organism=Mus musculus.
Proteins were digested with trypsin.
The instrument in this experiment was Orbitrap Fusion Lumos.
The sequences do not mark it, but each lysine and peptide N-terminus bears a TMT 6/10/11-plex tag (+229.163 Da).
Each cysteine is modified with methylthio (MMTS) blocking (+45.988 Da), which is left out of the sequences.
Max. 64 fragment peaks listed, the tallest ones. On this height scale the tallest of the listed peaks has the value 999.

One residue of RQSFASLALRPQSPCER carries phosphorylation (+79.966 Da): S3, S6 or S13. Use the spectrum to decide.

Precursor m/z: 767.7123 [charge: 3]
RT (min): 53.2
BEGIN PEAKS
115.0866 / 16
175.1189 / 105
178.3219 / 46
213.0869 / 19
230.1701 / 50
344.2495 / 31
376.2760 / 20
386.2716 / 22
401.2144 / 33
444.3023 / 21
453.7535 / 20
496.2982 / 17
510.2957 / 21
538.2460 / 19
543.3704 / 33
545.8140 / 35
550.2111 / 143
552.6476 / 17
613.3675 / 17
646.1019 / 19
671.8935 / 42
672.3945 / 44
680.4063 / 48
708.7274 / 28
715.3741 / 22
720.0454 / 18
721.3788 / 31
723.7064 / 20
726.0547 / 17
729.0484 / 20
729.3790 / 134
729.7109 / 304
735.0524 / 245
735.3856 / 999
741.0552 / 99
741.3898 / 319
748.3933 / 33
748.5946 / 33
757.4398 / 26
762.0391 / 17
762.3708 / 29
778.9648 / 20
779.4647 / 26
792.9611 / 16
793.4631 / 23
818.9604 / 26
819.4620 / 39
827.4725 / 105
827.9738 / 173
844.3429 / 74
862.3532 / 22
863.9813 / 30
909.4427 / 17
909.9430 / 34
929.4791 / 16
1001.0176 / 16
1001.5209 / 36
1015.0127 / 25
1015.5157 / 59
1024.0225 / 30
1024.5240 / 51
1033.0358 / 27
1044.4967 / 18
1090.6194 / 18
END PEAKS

b7++ at 510.2957, b8++ at 545.8140 and b10++ at 680.4063: consistent with S13, not with S6. Evidence: b8++ at 545.8140, b10++ at 680.4063 and b5 at 819.4620. Fits S13. Does not fit S3. S13 bears the modification, and the peptide is RQSFASLALRPQS(+79.97)PCER.

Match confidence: 99%
Marked peaks:
175.1189,y1
550.2111,y4
386.2716,b1
819.4620,b5
453.7535,b6++
510.2957,b7++
1090.6194,b8
545.8140,b8++
680.4063,b10++
792.9611,b12++
844.3429,y7-H3PO4
909.4427,y16-H3PO4++
671.8935,b10-NH3++
827.4725,b13-H3PO4++
1015.0127,b16-H3PO4++
735.0524,p-H3PO4+++
762.0391,p-NH3+++
230.1701,whole tag
672.3945,b10-NH3++ isotope
762.3708,p-NH3+++ isotope
793.4631,b12++ isotope
827.9738,b13-H3PO4++ isotope
909.9430,y16-H3PO4++ isotope
1015.5157,b16-H3PO4++ isotope